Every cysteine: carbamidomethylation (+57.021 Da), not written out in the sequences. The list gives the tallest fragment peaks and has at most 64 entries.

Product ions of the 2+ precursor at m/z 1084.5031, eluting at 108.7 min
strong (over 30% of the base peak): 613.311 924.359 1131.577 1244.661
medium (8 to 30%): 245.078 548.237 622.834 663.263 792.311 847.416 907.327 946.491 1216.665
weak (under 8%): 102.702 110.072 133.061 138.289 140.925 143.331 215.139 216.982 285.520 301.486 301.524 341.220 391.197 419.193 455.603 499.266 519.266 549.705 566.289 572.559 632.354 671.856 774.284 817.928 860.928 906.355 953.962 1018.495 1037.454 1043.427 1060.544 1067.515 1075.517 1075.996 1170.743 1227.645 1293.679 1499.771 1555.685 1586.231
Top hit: TLFHNPHVNALPTGYEDEN, probability 0.99
PTMs: none
Elemental formula: C96H138N26O32
Explained intensity: 81%
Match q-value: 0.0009
Organism: Gallus gallus
Identified fragments: 110.072 [immonium H], 133.061 [y1], 215.139 [b2], 245.078 [y2-NH3], 419.193 [int. PTGY], 499.266 [b4], 519.266 [int. PHVNA], 548.237 [int. PTGYE], 566.289 [b10++], 613.311 [b5], 622.834 [b11++], 632.354 [int. PHVNAL], 663.263 [int. PTGYED], 847.416 [b7], 906.355 [y8-H2O], 907.327 [y8-NH3], 924.359 [y8], 946.491 [b8], 953.962 [b17++], 1018.495 [b18++], 1037.454 [y9], 1060.544 [b9], 1075.517 [prec-H2O++], 1075.996 [prec-NH3++], 1131.577 [b10], 1216.665 [a11], 1227.645 [b11-NH3], 1244.661 [b11], 1499.771 [b14], 1555.685 [y14]

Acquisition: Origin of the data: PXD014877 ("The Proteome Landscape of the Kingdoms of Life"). The sample: organism: Gallus gallus; fraction: high-pH fraction 7. Protease for the digest: trypsin. The spectra come from Q Exactive, and fragmentation was by HCD.